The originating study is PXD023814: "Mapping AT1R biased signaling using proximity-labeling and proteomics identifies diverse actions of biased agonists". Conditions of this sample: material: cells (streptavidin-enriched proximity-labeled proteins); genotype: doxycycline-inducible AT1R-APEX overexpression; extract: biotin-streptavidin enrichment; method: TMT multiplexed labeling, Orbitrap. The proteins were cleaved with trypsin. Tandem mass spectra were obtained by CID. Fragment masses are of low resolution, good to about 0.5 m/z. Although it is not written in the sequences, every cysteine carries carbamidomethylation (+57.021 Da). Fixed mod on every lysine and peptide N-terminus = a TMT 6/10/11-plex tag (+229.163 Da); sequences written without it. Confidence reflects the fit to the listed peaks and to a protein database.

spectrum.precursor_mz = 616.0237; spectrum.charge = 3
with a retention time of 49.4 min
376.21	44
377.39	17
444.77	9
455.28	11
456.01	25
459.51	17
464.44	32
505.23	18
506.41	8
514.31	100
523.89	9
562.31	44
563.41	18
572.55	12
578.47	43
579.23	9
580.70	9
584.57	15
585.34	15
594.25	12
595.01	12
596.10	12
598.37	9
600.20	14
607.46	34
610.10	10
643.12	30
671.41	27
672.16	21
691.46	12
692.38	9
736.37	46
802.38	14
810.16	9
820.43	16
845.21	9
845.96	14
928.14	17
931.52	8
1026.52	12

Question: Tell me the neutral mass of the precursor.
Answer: The value is 1845.049 Da, the product of (m/z − 1.00728) and 3.

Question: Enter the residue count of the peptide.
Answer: Residues: 13.

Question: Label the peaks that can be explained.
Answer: 376.21 is y1, 455.28 is b7-H2O++, 464.44 is b7++, 505.23 is y2, 514.31 is b8++, 562.31 is y3, 563.41 is y3 13C, 578.47 is b9++, 610.10 is p-H2O+++, 643.12 is b10++, 671.41 is b11++, 691.46 is y4, 736.37 is b12++, 802.38 is y5-H2O, 820.43 is y5, 1026.52 is b8

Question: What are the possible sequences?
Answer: TLPVSSLVEEGEK
Assignment confidence: 0.99
Not ruled out: none close

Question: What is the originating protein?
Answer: DmX-like protein 1 (DMXL1, Q9Y485), residues 2376 to 2388.

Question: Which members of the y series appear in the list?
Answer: y1, y2, y3, y4 and y5.

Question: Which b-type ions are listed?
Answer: b7, b8, b9, b10, b11 and b12.

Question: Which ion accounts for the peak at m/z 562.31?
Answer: The peak at m/z 562.31 is the ion y3, which here means the last 3 residues (GEK), charge 1+.